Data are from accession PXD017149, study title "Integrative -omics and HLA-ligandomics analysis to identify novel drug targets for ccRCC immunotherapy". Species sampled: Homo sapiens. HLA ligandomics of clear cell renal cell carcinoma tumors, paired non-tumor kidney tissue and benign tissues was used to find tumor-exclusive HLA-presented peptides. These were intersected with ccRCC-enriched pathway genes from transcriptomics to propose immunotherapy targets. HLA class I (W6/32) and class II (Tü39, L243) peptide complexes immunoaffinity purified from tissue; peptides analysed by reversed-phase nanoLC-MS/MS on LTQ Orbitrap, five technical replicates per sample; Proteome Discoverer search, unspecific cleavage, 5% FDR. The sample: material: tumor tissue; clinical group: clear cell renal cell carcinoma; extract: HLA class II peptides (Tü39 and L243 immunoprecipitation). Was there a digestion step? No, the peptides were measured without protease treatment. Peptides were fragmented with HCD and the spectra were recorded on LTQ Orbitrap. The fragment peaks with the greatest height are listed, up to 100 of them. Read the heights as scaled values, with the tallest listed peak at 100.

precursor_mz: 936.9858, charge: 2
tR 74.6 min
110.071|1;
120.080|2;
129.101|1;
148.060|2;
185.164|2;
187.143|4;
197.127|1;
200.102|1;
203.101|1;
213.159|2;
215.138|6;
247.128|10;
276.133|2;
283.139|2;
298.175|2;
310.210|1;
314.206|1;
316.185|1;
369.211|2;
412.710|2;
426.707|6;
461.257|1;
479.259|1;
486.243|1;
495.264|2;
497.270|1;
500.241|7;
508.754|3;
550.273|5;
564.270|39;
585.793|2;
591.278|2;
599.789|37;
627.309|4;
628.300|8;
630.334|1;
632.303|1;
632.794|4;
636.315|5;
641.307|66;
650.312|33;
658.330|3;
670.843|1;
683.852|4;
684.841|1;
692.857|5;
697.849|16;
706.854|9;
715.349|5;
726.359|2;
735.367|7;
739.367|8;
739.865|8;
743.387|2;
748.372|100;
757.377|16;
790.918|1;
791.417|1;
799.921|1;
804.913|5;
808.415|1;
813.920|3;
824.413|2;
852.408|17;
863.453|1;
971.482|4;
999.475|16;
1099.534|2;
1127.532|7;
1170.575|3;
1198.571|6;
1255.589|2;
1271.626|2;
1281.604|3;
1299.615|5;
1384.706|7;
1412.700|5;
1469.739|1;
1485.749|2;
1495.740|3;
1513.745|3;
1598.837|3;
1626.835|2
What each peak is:
Imm-H	110.071
Imm-F	120.080
y1	148.060
internal IV-CO	185.164
internal TI-CO	187.143
a2	197.127
internal QA	200.102
internal IV	213.159
internal TI	215.138
y2	247.128
internal FQ	276.133
internal TIT-H2O	298.175
internal TIV	314.206
internal TIT	316.185
y4	461.257
b4	495.264
b8^2+	500.241
b9^2+	564.270
b10-NH3^2+	591.278
b10^2+	599.789
a5	630.334
b5-NH3	641.307
b11^2+	650.312
b5	658.330
b12-H2O^2+	697.849
b12^2+	706.854
b6	715.349
b13-H2O^2+	748.372
b13^2+	757.377
b14-H2O^2+	804.913
b14^2+	813.920
a7	824.413
b7	852.408
b15^2+	863.453
a8	971.482
b8	999.475
a9	1099.534
b9	1127.532
a10	1170.575
b10	1198.571
a11	1271.626
b11-H2O	1281.604
b11	1299.615
a12	1384.706
b12	1412.700
a13	1485.749
b13-H2O	1495.740
b13	1513.745
a14	1598.837
b14	1626.835
Candidates, best first:
* (-17.03)-QINRYGHFQATITIVE, probability 0.99
Theoretical neutral mass: 1871.9530 Da
Explained intensity: 83%
Residues whose order the peaks leave open: Q1-R4